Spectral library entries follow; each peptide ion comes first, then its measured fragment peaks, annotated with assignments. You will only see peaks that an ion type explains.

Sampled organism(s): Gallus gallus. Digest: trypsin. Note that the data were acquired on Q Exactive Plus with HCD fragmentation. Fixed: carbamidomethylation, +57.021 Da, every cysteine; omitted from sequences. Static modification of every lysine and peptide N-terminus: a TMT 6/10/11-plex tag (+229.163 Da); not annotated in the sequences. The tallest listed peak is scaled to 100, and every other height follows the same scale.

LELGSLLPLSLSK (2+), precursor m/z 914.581
230.168; 56 <cleaved tag>,
315.259; 9 <a1+>,
343.254; 23 <b1+>,
376.272; 32 <y1+>,
463.306; 18 <y2+>,
472.296; 34 <b2+>,
576.386; 8 <y3+>,
585.377; 18 <b3+>,
642.401; 12 <b4+>,
663.418; 19 <y4+>,
729.431; 38 <b5+>,
814.519; 13 <a6+>,
842.514; 49 <b6+>,
873.553; 100 <y6+>,
905.571; 18 <p-H2O++>,
955.600; 69 <b7+>,
986.641; 15 <y7+>,
1243.763; 17 <y10+>,
1485.885; 9 <y12+>
Chance of being right: 99%

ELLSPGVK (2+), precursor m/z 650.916
102.055; 4 <imm. E>,
230.170; 85 <cleaved tag>,
331.218; 23 <a1+>,
359.212; 64 <b1+>,
376.275; 66 <y1+>,
444.301; 12 <a2+>,
472.296; 66 <b2+>,
475.344; 16 <y2+>,
532.366; 9 <y3+>,
557.386; 10 <a3+>,
585.380; 55 <b3+>,
629.417; 100 <y4+>,
644.420; 9 <a4+>,
654.397; 9 <b4-H2O+>,
672.412; 55 <b4+>,
716.449; 56 <y5+>,
826.485; 12 <b6+>,
829.533; 24 <y6+>,
897.560; 5 <a7+>,
925.554; 16 <b7+>
Chance of being right: 99%

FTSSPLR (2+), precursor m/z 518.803
112.087; 10 <imm. R-NH3>,
120.080; 4 <imm. F>,
158.092; 19 <y1-NH3+>,
175.119; 100 <y1+>,
183.149; 11 <internal-PL-CO>,
211.144; 12 <internal-PL>,
230.170; 57 <cleaved tag>,
271.177; 7 <y2-NH3+>,
349.243; 10 <a1+>,
368.228; 30 <y3-NH3+>,
377.238; 20 <b1+>,
455.260; 4 <y4-NH3+>,
472.284; 6 <y4+>,
478.286; 8 <b2+>,
509.799; 12 <p-H2O++>,
547.309; 7 <b3-H2O+>,
559.318; 7 <y5+>,
565.320; 18 <b3+>,
624.357; 17 <a4+>,
634.340; 40 <b4-H2O+>,
652.349; 91 <b4+>,
660.361; 22 <y6+>,
731.386; 3 <b5-H2O+>,
834.493; 13 <a6+>,
862.477; 23 <b6+>
Chance of being right: 95%

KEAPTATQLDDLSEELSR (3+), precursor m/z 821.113
101.071; 10 <imm. Q>,
112.087; 11 <imm. R-NH3>,
175.119; 33 <y1+>,
230.114; 10 <internal-TQ>,
230.170; 63 <cleaved tag>,
358.737; 61 <b2++>,
375.237; 21 <y3+>,
394.259; 44 <b3++>,
442.787; 14 <b4++>,
484.303; 15 <b5-H2O++>,
493.305; 58 <b5++>,
504.277; 18 <y4+>,
528.825; 62 <b6++>,
570.345; 36 <b7-H2O++>,
579.353; 45 <b7++>,
633.320; 9 <y5+>,
634.371; 20 <b8-H2O++>,
643.376; 84 <b8++>,
699.925; 15 <b9++>,
716.472; 12 <b2+>,
720.354; 18 <y6+>,
757.438; 29 <b10++>,
787.507; 21 <b3+>,
806.431; 12 <b11-NH3++>,
814.946; 52 <b11++>,
815.108; 29 <p-H2O+++>,
815.438; 100 <p-NH3+++>,
833.435; 47 <y7+>,
948.462; 44 <y8+>,
1056.643; 10 <b6+>,
1063.490; 58 <y9+>,
1176.576; 44 <y10+>,
1304.634; 12 <y11+>,
1405.673; 11 <y12+>,
1476.729; 11 <y13+>
Chance of being right: 99%

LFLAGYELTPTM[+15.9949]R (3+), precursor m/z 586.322
102.055; 10 <imm. E>,
120.081; 8 <imm. F>,
136.075; 100 <imm. Y>,
171.112; 3 <internal-TP-CO>,
175.118; 12 <y1+>,
187.142; 2 <internal-LT-CO>,
193.097; 16 <internal-GY-CO>,
197.129; 3 <internal-LT-H2O>,
199.107; 2 <internal-TP>,
215.138; 7 <internal-LT>,
221.092; 10 <internal-GY>,
228.631; 5 <y4-CH4SO++>,
230.170; 13 <cleaved tag>,
258.156; 3 <y2-CH4SO+>,
260.630; 15 <y4++>,
293.112; 7 <internal-YE>,
311.154; 4 <y5++>,
315.257; 4 <a1+>,
343.253; 20 <b1+>,
359.204; 4 <y3-CH4SO+>,
423.199; 5 <y3+>,
456.255; 49 <y4-CH4SO+>,
462.329; 4 <a2+>,
490.321; 34 <b2+>,
520.253; 33 <y4+>,
557.301; 28 <y5-CH4SO+>,
575.409; 5 <a3+>,
603.405; 39 <b3+>,
621.301; 16 <y5+>,
646.449; 3 <a4+>,
670.386; 25 <y6-CH4SO+>,
674.440; 30 <b4+>,
731.462; 77 <b5+>,
734.385; 11 <y6+>,
866.533; 11 <a6+>,
894.526; 20 <b6+>,
1023.566; 32 <b7+>
Chance of being right: 99%